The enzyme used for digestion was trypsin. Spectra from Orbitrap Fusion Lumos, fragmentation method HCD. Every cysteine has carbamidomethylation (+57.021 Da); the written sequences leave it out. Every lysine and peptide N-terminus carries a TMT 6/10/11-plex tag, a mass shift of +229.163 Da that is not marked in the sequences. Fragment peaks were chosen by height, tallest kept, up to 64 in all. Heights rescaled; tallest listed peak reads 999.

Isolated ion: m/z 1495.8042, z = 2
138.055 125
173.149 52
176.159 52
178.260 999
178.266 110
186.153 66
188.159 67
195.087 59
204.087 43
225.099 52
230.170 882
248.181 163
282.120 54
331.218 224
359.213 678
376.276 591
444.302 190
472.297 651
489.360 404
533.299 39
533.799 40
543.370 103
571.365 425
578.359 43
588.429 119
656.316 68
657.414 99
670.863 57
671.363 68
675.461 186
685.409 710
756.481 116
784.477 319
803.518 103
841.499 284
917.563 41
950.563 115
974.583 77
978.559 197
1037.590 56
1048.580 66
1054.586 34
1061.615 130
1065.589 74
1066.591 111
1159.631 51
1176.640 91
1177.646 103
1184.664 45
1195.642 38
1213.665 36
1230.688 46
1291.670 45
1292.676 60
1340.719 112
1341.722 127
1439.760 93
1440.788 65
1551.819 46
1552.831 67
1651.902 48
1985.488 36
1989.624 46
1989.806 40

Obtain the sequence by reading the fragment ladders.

With a charge of 2+, the precursor at m/z 1495.8042 amounts to 2989.594 Da as a neutral molecule.

Take water plus a proton (19.018) as the start and read the y series from the C-terminus:
y1 376.276: +357.258 = K(+229.16)
y2 489.360: +113.084 = L/I
y3 588.429: +99.069 = V
y4 675.461: +87.032 = S
y5 803.518: +128.057 = Q
y6 917.563: +114.045 = N
y7 974.583: +57.020 = G
y8 1061.615: +87.032 = S
y9 1176.640: +115.025 = D
y10 1291.670: +115.030 = D
y12 1551.819: +260.149 = a gap, perhaps F + L/I
Mass difference, last y ion to MH+: 1438.78 = residues left unassigned

b series read N-terminus first; origin at a proton (1.007):
b1 359.213: +358.206 = E with the terminal +229.16
b2 472.297: +113.084 = L/I
b3 571.365: +99.068 = V
b4 685.409: +114.044 = N
b5 784.477: +99.068 = V
b6 841.499: +57.022 = G
b7 978.559: +137.060 = H
b8 1065.589: +87.030 = S
b10 1340.719: +275.130 = a gap, perhaps F + Q

From b 1340.719, y 1551.819 and the neutral mass: 99.07 = V

Together the steps give ELVNVGHS[275.130]V[260.149]DDSGNQSVLK, with each open stretch written as its mass. Mass does not tell L from I, so L stands for either.

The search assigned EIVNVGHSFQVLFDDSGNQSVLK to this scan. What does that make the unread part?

FQ weighs 275.127, for the gap of 275.130.
LF weighs 260.152, for the gap of 260.149.
Calculated mass 2989.591 Da; observed 2989.594 Da.

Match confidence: 0.99
Annotated peaks: GH internal (195.087), HS internal (225.099), cleaved tag (230.170), GHS internal (282.120), a_1 (331.218), b_1 (359.213), y_1 (376.276), a_2 (444.302), b_2 (472.297), y_2 (489.360), a_3 (543.370), b_3 (571.365), y_3 (588.429), a_4 (657.414), y_4 (675.461), b_4 (685.409), a_5 (756.481), b_5 (784.477), y_5 (803.518), b_6 (841.499), y_6 (917.563), a_7 (950.563), y_7 (974.583), b_7 (978.559), a_8 (1037.590), y_8 (1061.615), b_8 (1065.589), y_9 (1176.640), y_9 isotope (1177.646), b_9-NH3 (1195.642), y_10 (1291.670), y_10 isotope (1292.676), b_10 (1340.719), b_10 isotope (1341.722), y_12 (1551.819), y_12 isotope (1552.831)